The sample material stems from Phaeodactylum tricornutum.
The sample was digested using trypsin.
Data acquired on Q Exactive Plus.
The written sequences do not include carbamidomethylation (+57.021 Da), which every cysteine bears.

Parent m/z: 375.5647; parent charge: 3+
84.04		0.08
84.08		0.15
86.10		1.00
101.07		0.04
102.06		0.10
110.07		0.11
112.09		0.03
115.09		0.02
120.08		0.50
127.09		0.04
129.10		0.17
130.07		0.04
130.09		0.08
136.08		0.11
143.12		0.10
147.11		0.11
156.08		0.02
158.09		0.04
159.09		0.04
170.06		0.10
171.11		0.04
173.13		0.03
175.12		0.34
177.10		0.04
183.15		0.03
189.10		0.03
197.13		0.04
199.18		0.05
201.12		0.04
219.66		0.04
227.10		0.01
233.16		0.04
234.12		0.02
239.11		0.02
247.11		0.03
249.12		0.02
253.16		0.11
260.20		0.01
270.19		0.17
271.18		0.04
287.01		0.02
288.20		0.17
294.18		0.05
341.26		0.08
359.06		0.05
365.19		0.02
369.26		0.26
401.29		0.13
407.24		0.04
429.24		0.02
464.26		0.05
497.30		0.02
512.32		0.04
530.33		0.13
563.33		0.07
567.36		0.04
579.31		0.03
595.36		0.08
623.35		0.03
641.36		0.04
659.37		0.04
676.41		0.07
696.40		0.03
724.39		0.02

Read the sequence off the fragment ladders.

Precursor at m/z 375.5647 and 3+, hence neutral mass 1123.672 Da.

Reading from the C-terminal end, the y series starts at water plus a proton (19.018):
y1 175.12: +156.10 = R
y2 288.20: +113.08 = L/I
y3 401.29: +113.09 = L/I
y4 530.33: +129.04 = E
y5 659.37: +129.04 = E
Between the last y ion and the whole peptide (MH+): 465.31 = an open gap

b ions, from the N-terminus, starting at a proton (1.007):
b2 270.19: +269.18 = a gap that fits L/I + R (order open)
b3 369.26: +99.07 = V
b5 595.36: +226.10 = a gap that fits E + P (order open)
b6 724.39: +129.03 = E
Gap from the last b ion to MH+ - H2O: 382.28 = an open gap

b 369.26 plus y 659.37 differs from the neutral mass plus two protons by 97.06 = P

So far the sequence reads [269.18]VPEELLR, with masses in place of the unread parts. I and L are not distinguished.

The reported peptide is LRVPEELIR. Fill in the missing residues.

269.18: LR, 269.185 by calculation
The peptide's calculated mass is 1123.671 Da.

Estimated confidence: very high, 99%
Annotated peaks:
  175.12 y_1
  288.20 y_2
  401.29 y_3
  530.33 y_4
  659.37 y_5
  270.19 b_2
  369.26 b_3
  595.36 b_5
  724.39 b_6
  158.09 y_1-NH3
  271.18 y_2-NH3
  512.32 y_4-H2O
  641.36 y_5-H2O
  497.30 y_8-H2O++
  253.16 b_2-NH3
  127.09 b_2-NH3++
  341.26 a_3
  567.36 a_5
  696.40 a_6
  197.13 int(VP)
  227.10 int(PE)
  84.04 Imm-E-H2O
  86.10 Imm-L/I
  102.06 Imm-E
  112.09 Imm-R-NH3